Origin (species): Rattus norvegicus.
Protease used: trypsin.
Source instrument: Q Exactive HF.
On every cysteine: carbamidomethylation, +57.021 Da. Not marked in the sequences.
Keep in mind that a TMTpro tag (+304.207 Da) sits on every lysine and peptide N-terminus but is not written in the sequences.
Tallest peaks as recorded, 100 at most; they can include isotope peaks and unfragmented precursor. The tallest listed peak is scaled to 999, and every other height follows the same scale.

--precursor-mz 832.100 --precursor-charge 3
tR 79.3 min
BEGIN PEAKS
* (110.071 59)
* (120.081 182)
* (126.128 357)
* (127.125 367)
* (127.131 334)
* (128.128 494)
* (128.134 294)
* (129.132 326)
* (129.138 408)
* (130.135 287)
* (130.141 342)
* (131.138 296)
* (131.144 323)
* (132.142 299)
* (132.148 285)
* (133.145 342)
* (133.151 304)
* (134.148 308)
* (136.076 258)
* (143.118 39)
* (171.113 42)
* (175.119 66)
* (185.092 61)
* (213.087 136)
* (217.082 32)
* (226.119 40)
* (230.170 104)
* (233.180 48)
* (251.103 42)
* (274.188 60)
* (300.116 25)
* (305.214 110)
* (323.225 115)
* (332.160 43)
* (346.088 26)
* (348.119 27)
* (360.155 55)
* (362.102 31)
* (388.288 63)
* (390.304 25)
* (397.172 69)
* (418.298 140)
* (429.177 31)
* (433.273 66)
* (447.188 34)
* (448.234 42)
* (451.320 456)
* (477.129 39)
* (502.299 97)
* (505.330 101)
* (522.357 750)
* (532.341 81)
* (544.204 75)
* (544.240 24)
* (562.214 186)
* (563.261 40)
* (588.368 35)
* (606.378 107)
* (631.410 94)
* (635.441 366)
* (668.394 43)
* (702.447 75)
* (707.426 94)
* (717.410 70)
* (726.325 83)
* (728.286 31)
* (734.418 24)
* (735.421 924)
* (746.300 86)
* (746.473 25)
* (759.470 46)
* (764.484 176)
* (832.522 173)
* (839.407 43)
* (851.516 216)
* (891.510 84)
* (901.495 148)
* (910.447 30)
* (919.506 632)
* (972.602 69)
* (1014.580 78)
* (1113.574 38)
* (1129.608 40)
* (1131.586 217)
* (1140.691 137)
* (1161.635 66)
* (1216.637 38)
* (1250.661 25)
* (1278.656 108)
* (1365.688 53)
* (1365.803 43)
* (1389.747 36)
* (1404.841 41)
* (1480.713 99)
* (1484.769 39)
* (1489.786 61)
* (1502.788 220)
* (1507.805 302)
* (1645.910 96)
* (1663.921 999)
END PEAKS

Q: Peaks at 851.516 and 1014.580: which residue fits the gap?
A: The residue mass of tyrosine (Y) is 163.063, which matches the gap of 163.064.

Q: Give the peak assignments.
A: 451.320: y1 | 522.357: y2 | 635.441: y3 | 764.484: y4 | 851.516: y5 | 1014.580: y6 | 1129.608: y7 | 1216.637: y8 | 418.298: b1 | 505.330: b2 | 606.378: b3 | 735.421: b4 | 919.506: b6 | 1131.586: b8 | 1278.656: b9 | 1365.688: b10 | 1480.713: b11 | 746.473: y4-H2O | 588.368: b3-H2O | 717.410: b4-H2O | 901.495: b6-H2O | 1113.574: b8-H2O | 390.304: a1 | 707.426: a4 | 891.510: a6 | 1250.661: a9 | 185.092: PS internal | 213.087: PD internal | 217.082: SE internal | 251.103: YS internal | 360.155: PDF internal | 397.172: PSPD internal | 447.188: SPDF internal | 544.240: PSPDF internal | 562.214: PDFSN[+0.9840] internal | 120.081: imm F | 136.076: imm Y | 305.214: intact tag | 126.128: reporter | 127.125: reporter | 127.131: reporter | 128.128: reporter | 128.134: reporter | 129.132: reporter | 129.138: reporter | 130.135: reporter | 130.141: reporter | 131.138: reporter | 131.144: reporter | 132.142: reporter | 132.148: reporter | 133.145: reporter | 133.151: reporter | 134.148: reporter

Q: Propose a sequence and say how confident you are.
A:
1) LSTEPSPDFSN[+0.9840]YSEIAK [very strong, 99%]

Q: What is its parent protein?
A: Reticulon-4 (Rtn4, Q9JK11), residues 684 to 700.